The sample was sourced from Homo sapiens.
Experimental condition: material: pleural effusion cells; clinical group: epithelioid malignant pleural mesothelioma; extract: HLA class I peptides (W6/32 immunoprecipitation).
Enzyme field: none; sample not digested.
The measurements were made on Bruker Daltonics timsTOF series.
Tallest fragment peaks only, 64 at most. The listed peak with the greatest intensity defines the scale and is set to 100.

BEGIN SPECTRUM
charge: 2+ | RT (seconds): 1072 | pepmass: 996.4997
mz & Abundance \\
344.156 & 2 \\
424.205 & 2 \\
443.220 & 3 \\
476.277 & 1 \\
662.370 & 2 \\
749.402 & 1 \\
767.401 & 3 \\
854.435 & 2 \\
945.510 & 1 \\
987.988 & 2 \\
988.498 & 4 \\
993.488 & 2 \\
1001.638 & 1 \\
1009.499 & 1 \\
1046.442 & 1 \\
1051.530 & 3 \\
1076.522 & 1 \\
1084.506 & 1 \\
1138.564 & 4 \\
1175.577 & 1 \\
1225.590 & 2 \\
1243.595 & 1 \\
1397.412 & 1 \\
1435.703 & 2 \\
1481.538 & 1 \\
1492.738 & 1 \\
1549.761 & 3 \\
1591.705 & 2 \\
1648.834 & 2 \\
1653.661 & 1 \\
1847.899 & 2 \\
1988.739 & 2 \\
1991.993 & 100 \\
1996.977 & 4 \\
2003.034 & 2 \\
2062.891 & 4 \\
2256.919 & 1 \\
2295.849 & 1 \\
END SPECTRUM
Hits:
- SGAQVGGPISSGSSASSVTVTR - 99%
Mods: none
Explained intensity: 79%
Bonds covered: 11 of 21
Source protein: Prelamin-A/C (LMNA, P02545)
Position in protein: 603-624
Organism: Homo sapiens
Fragment ions:
344.156	b(4)
443.220	b(5)
476.277	y(4)
662.370	y(6)
749.402	y(7)
767.401	b(9)
854.435	b(10)
987.988	precursor-NH3^2
1051.530	y(11)
1138.564	y(12)
1225.590	y(13)
1243.595	b(15)
1435.703	y(15)
1492.738	y(16)
1549.761	y(17)
1648.834	y(18)
1847.899	y(20)
1991.993	precursor